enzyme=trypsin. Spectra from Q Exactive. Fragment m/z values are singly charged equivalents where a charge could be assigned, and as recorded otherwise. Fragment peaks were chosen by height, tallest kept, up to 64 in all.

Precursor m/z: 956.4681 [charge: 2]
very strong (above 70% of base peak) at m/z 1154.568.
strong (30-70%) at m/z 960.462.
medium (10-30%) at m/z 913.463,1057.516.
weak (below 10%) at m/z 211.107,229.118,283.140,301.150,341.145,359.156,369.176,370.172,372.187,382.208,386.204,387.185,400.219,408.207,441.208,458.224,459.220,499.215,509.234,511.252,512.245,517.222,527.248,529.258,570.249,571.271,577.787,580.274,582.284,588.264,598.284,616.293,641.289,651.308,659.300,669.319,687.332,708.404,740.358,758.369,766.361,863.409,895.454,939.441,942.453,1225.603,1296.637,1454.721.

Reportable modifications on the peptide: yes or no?
No modifications to list.

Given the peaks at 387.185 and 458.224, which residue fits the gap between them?
That is a gap of 71.039, so it matches alanine (A) (residue mass 71.037).

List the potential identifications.
VESAASAAAPPPPPSSSSSSK
Confidence in the match: confident
Runners-up: n/a

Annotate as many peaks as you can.
mz,ion
211.107,b2-H2O
229.118,b2
301.150,int. AASA
359.156,int. ESAA
369.176,b4-H2O
387.185,b4
408.207,y4
458.224,b5
527.248,b6-H2O
529.258,y11 2+
577.787,y12 2+
598.284,b7-H2O
616.293,b7
669.319,b8-H2O
687.332,b8
740.358,b9-H2O
758.369,b9
766.361,y8
863.409,y9
942.453,y10-H2O
960.462,y10
1057.516,y11
1154.568,y12
1225.603,y13
1296.637,y14
1454.721,y16

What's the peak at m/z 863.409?
For m/z 863.409, the assignment is y9: the last 9 residues (PPSSSSSSK), charge 1+.

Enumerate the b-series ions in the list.
b2, b4, b5, b7, b8 and b9.

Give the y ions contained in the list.
y4, y8, y9, y10, y11, y12, y13, y14 and y16.